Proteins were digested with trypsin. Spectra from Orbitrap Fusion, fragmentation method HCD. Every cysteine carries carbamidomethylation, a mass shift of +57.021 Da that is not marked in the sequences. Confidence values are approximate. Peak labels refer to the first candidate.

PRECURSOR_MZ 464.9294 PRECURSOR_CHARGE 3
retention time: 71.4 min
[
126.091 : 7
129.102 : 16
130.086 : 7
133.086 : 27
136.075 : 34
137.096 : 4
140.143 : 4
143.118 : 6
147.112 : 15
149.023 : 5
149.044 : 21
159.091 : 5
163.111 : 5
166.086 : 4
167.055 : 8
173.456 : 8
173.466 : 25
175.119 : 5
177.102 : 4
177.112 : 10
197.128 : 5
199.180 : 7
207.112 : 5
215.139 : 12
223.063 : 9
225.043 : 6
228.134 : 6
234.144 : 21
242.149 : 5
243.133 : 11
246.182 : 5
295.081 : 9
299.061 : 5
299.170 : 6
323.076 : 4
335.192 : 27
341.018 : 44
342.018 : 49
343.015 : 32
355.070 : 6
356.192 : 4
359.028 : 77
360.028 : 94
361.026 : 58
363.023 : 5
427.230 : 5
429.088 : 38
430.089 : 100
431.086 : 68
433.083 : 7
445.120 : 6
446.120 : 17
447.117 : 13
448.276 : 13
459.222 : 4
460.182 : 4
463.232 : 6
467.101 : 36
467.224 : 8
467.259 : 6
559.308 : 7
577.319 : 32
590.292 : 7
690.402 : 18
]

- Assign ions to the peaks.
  {"129.102": "y1-H2O", "130.086": "y1-NH3", "136.075": "imm Y", "147.112": "y1", "228.134": "b3", "234.144": "y2", "335.192": "y3", "356.192": "b4", "427.230": "b5", "448.276": "y4", "559.308": "y5-H2O", "577.319": "y5", "590.292": "b6", "690.402": "y6"}

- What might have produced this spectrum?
  * GGLQAYLIEITSK - high

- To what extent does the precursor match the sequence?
  Computed m/z 464.9293, giving +0.2 ppm error.